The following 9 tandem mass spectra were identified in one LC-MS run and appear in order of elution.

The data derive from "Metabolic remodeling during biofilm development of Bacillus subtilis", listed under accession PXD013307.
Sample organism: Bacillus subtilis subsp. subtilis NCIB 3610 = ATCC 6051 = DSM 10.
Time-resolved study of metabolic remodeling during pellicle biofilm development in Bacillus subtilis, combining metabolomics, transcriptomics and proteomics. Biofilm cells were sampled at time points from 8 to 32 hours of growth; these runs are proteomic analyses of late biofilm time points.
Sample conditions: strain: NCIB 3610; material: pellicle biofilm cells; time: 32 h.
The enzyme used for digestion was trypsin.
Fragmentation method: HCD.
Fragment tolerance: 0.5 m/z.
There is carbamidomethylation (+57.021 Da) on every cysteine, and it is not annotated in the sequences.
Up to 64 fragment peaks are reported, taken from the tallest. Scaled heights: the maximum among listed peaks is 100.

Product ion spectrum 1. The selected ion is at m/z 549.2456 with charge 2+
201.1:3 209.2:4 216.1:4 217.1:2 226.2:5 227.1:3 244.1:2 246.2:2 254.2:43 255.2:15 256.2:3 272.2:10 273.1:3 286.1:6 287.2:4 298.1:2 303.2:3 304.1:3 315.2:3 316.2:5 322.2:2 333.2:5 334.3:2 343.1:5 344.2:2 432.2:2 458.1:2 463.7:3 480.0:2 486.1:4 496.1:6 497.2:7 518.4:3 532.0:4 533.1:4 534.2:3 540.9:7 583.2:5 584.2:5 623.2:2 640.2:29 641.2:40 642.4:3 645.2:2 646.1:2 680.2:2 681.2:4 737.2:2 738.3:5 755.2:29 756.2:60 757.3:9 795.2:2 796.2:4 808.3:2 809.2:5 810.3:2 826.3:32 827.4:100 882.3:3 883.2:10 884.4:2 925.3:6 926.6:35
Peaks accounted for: 216.1 is b2+; 432.2 is y3+; 882.3 is y7+
Best candidate: NTSDFTEQR
Chance of being right: 90%
Formula: C44H68N14O19; Explained intensity: 2%; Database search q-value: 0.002; Organism: Bacillus subtilis

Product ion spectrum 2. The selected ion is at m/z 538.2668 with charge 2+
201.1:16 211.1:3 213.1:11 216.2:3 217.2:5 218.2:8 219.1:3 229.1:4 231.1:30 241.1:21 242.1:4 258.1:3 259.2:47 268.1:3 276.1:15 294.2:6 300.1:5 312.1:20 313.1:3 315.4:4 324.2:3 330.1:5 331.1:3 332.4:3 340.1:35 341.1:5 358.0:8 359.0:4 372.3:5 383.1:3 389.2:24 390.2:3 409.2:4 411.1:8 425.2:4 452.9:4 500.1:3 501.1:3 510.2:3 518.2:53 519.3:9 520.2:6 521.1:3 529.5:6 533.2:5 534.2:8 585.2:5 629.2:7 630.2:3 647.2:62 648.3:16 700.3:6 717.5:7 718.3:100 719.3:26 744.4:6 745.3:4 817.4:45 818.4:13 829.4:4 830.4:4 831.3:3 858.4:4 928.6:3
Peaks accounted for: 231.1 is a2+; 241.1 is b2-H2O+; 258.1 is y2-H2O+; 259.2 is b2+; 276.1 is y2+; 330.1 is a3+; 340.1 is b3-H2O+; 358.0 is b3+; 389.2 is y3+; 390.2 is y3+ 13C; 409.2 is y7++; 411.1 is b4-H2O+; 518.2 is y4+; 519.3 is y4+ 13C; 629.2 is y5-H2O+; 647.2 is y5+; 648.3 is y5+ 13C; 700.3 is y6-H2O+; 718.3 is y6+; 719.3 is y6+ 13C; 817.4 is y7+; 818.4 is y7+ 13C
Best candidate: EEVAEELTR
Chance of being right: 99%
Formula: C44H74N12O19; Explained intensity: 72%; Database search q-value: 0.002; Organism: Bacillus subtilis

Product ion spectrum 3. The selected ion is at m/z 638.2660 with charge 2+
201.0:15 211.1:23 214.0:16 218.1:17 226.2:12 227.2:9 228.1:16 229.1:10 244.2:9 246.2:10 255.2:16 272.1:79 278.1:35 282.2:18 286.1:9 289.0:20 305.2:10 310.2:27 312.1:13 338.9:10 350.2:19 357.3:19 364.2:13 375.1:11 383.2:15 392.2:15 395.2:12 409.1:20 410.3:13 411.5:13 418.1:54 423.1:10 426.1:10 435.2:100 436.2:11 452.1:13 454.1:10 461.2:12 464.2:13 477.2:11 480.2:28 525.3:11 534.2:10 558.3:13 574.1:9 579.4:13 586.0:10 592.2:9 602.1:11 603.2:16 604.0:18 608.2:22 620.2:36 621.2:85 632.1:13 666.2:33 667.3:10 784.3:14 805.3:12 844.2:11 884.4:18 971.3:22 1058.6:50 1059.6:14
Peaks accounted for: 218.1 is b2+; 228.1 is y2-H2O+; 246.2 is y2+; 305.2 is b3+; 392.2 is b4+ or y3-NH3+; 409.1 is y3+; 480.2 is y4+; 592.2 is b6-H2O+; 666.2 is y5+; 667.3 is y5+ 13C; 884.4 is y7+; 971.3 is y8+; 1058.6 is y9+; 1059.6 is y9+ 13C
Best candidate: GCSSSMWAYAR
Chance of being right: 99%
Formula: C53H78N16O17S2; Explained intensity: 22%; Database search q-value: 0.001; Organism: Bacillus subtilis

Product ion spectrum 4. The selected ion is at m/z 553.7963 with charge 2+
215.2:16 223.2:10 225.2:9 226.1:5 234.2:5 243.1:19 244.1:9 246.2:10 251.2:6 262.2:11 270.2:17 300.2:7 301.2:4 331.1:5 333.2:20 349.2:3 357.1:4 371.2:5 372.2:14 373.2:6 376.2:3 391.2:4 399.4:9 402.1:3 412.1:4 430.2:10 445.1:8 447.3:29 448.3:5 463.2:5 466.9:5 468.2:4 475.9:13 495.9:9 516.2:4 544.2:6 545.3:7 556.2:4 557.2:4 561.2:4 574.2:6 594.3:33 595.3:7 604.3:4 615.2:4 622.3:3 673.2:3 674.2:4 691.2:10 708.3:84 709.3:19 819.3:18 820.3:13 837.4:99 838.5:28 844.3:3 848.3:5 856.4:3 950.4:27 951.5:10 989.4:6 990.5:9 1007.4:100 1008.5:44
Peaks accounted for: 246.2 is y2+; 270.2 is b3+; 333.2 is y3+; 371.2 is a4+; 430.2 is y4-NH3+; 447.3 is y4+; 448.3 is y4+ 13C; 475.9 is y8++; 594.3 is y5+; 595.3 is y5+ 13C; 691.2 is y6-NH3+; 708.3 is y6+; 709.3 is y6+ 13C; 819.3 is y7-H2O+; 837.4 is y7+; 838.5 is y7+ 13C; 844.3 is b8-NH3+; 950.4 is y8+; 951.5 is y8+ 13C; 989.4 is y9-H2O+; 990.5 is y9-NH3+; 1007.4 is y9+; 1008.5 is y9+ 13C
Best candidate: VGLENFNSVK
Chance of being right: 99%
Formula: C49H79N13O16; Explained intensity: 70%; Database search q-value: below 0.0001; Organism: Bacillus subtilis

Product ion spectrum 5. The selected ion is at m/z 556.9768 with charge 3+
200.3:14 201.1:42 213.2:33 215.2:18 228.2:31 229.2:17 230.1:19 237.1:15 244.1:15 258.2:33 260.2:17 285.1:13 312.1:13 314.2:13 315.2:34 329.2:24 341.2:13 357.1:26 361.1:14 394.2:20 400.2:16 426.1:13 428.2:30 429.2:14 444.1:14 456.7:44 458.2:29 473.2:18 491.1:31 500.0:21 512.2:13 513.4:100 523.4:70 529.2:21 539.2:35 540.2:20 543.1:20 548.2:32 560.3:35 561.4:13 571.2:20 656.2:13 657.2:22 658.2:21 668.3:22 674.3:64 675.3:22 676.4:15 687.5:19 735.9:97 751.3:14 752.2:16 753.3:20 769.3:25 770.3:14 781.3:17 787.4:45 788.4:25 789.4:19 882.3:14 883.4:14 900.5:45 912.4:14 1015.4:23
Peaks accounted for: 237.1 is y4++; 285.1 is y2-H2O+; 394.2 is y7++; 473.2 is y4+; 491.1 is y13+++; 523.4 is y14+++; 560.3 is y5+; 561.4 is y5+ 13C; 656.2 is b6+; 674.3 is y6+; 675.3 is y6+ 13C; 687.5 is y12++; 735.9 is y13++; 751.3 is b7-H2O+; 769.3 is b7+; 770.3 is b7+ 13C; 787.4 is y7+; 788.4 is y7+ 13C; 882.3 is b8+; 900.5 is y8+
Best candidate: TPPCAELIINSGIKR
Chance of being right: 99%
Formula: C72H125N21O22S; Explained intensity: 38%; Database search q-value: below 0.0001; Organism: Bacillus subtilis

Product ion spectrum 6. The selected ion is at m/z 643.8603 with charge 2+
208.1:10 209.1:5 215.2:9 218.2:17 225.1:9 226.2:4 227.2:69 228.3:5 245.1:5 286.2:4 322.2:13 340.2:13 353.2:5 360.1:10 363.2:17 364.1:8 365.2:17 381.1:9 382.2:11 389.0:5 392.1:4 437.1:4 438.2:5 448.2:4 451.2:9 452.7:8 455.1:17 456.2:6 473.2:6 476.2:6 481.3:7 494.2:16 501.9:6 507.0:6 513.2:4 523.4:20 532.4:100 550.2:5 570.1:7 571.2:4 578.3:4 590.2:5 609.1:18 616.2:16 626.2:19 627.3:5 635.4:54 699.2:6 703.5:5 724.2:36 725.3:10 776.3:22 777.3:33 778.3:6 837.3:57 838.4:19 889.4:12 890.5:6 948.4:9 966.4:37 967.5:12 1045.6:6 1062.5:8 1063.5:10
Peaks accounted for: 208.1 is b2-H2O+; 340.2 is y5++; 381.1 is b4-NH3+; 451.2 is y3+; 494.2 is b5-NH3+; 532.4 is y4-H2O+; 550.2 is y4+; 776.3 is y6+; 889.4 is y7+; 890.5 is y7+ 13C
Best candidate: QPATIPEVLYR
Chance of being right: 90%
Formula: C59H95N15O17; Explained intensity: 22%; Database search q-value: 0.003; Organism: Bacillus subtilis

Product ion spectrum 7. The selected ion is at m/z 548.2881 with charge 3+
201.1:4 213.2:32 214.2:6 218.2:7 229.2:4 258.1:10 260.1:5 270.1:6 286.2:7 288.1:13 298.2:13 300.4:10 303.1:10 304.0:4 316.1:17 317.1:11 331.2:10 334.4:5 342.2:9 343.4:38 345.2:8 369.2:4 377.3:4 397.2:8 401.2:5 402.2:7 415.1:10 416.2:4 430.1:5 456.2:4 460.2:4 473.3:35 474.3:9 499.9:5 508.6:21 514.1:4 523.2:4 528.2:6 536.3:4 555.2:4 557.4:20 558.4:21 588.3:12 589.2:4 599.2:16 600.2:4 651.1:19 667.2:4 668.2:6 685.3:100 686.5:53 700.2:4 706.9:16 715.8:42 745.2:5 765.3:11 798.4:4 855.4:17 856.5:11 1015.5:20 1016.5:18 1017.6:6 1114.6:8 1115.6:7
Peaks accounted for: 201.1 is y3++; 286.2 is y2-H2O+; 300.4 is y5++; 343.4 is b3+; 401.2 is y3+; 456.2 is b4+; 555.2 is b5+; 599.2 is y5+; 600.2 is y5+ 13C; 651.1 is y12++
Best candidate: QVDLVLSGMTPTPER
Chance of being right: 90%
Formula: C70H119N19O24S; Explained intensity: 14%; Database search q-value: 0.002; Organism: Bacillus subtilis

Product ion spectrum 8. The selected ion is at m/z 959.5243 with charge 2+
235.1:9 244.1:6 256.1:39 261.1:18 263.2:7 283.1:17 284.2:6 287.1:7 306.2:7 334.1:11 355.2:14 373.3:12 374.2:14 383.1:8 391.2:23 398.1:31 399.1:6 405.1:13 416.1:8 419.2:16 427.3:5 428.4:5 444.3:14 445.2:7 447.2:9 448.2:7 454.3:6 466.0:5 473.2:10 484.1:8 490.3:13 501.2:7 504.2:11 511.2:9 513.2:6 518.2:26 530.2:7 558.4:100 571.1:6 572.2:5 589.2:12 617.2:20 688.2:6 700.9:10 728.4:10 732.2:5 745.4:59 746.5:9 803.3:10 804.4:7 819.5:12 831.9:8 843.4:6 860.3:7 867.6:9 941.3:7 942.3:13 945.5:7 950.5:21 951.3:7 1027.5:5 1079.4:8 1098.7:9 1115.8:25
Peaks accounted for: 256.1 is b3+; 391.2 is a4+; 419.2 is b4+; 427.3 is y3-NH3+; 444.3 is y3+; 490.3 is a5+; 518.2 is b5+; 558.4 is y10++; 589.2 is a6+; 617.2 is b6+; 700.9 is y13++; 728.4 is y6-NH3+; 745.4 is y6+; 746.5 is y6+ 13C; 803.3 is b8+; 831.9 is y15++; 843.4 is y7-NH3+; 860.3 is y7+; 867.6 is y16++; 945.5 is b10+; 950.5 is precursor-H2O++; 1027.5 is y9-NH3+
Best candidate: LAAYVVADAAIDTAELRR
Chance of being right: 99%
Formula: C84H140N24O27; Explained intensity: 52%; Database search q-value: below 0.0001; Organism: Bacillus subtilis

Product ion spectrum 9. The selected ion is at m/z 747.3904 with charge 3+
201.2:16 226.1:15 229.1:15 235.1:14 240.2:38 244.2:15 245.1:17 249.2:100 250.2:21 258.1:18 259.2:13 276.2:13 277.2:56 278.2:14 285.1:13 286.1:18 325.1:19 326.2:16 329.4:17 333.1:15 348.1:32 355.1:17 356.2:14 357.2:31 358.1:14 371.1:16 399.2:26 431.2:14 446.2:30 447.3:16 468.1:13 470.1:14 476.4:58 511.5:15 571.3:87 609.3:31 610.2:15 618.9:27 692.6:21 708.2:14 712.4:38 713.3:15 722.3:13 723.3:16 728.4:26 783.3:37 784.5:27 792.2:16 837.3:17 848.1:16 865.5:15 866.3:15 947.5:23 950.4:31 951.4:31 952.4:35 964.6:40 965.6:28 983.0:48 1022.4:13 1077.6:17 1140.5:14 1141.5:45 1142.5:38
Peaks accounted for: 249.2 is a2+; 277.2 is b2+; 348.1 is b3+; 511.5 is y9++; 618.9 is y11++; 692.6 is y12++; 712.4 is y6+; 713.3 is y6+ 13C; 783.3 is y7+; 792.2 is y14++; 865.5 is y15++; 947.5 is y16++; 983.0 is y17++
Best candidate: YIAYFQAFTNTHAPVEVLR
Chance of being right: 90%
Formula: C106H154N26O28; Explained intensity: 28%; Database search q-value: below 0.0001; Organism: Bacillus subtilis